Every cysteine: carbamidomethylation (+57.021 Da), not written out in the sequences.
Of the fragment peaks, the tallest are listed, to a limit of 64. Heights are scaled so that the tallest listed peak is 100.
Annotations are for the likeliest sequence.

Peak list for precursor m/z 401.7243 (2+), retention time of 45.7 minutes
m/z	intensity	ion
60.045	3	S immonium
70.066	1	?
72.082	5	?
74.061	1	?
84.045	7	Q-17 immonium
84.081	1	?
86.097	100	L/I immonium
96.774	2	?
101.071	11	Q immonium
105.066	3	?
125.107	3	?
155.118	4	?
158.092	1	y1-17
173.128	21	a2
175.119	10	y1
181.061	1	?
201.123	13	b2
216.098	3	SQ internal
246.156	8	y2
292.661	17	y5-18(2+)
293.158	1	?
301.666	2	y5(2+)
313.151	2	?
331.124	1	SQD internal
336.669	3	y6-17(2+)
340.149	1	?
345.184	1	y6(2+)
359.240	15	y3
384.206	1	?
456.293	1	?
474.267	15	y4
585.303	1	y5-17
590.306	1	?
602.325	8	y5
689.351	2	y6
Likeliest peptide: LSQDLAR
Posterior probability: 0.99
Modifications: none
Calculated mass: 801.4345 Da
Intensity explained: 89%
Backbone bonds with an ion: 6 of 6
Source protein: Outer membrane protein TolC (tolC, P02930)
Protein's organism: Escherichia coli
Neutral mass: 801.434 Da
Order not fixed by the main ion series: none

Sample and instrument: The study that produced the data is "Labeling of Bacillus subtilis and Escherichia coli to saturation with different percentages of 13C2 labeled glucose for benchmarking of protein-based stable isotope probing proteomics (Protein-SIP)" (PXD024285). The study covers Escherichia coli and Bacillus subtilis subsp. subtilis 6051-HGW. The sample: strain: K12; material: cells; medium: M9 minimal medium with glucose; treatment: glucose-2-13C labeling; dose: 0% 13C2 glucose (natural abundance). The proteins had been digested by trypsin. Spectra were acquired by HCD fragmentation; the instrument was Q Exactive Plus.